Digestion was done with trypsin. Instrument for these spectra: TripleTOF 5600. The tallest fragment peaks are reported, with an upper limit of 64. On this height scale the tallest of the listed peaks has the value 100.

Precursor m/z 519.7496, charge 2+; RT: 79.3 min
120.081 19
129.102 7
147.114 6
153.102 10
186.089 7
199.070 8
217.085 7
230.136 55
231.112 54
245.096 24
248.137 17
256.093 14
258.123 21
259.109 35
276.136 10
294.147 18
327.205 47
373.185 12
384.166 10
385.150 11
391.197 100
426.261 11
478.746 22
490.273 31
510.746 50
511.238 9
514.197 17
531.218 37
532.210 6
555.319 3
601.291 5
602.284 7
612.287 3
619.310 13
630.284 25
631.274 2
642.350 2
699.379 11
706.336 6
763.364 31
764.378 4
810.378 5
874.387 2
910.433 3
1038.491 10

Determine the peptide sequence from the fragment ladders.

The precursor ion at m/z 519.7496 carries charge 2+, so its neutral mass is 1037.485 Da.

y series (read from the C-terminus; start 19.018, water plus a proton):
y1 147.114: +128.096 = K
y2 294.147: +147.033 = M(+15.99)
y3 391.197: +97.050 = P
y4 490.273: +99.076 = V
y5 619.310: +129.037 = E
y6 706.336: +87.026 = S
y7 763.364: +57.028 = G
y8 910.433: +147.069 = F
Beyond the last y ion, up to the whole peptide (MH+): 128.06 = Q

The match is QFGSEVPM(+15.99)K (calculated mass 1037.485 Da).

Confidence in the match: 99%
Assignments: 147.114 y1, 294.147 y2, 391.197 y3, 490.273 y4, 619.310 y5, 706.336 y6, 763.364 y7, 910.433 y8, 276.136 b2, 129.102 y1-H2O, 327.205 y3-CH4SO, 601.291 y5-H2O, 602.284 y5-NH3, 373.185 y7-H2O++, 258.123 b2-H2O, 259.109 b2-NH3, 531.218 b5-H2O, 532.210 b5-NH3, 630.284 b6-H2O, 631.274 b6-NH3, 874.387 b8-H2O, 248.137 a2, 510.746 parent-H2O++, 511.238 parent-NH3++, 1038.491 parent, 245.096 internal PM(+15.99), 120.081 immonium F